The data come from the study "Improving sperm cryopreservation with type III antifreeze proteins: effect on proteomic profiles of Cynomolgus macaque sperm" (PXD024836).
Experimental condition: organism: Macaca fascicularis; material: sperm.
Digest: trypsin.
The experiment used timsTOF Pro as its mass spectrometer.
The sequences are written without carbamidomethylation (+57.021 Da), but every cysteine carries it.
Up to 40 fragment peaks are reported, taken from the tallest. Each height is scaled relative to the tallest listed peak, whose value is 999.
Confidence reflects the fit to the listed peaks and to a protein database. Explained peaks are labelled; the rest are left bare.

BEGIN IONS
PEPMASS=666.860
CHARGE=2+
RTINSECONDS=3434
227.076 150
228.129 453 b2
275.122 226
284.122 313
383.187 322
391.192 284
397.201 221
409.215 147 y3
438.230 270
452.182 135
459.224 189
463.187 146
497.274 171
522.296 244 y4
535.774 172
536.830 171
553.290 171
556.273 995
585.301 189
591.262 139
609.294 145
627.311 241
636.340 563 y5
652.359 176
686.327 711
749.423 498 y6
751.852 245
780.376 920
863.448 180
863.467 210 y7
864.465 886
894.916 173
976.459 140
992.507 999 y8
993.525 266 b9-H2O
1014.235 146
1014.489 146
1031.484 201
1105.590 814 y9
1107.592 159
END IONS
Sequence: LNIENLNLSFR
Estimated probability: 99%
Modifications: none; Chemical formula: C59H97N17O18; Calculated mass: 1331.7197 Da; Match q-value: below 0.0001; Order not shown by the fragments: L1-N2, S9-R11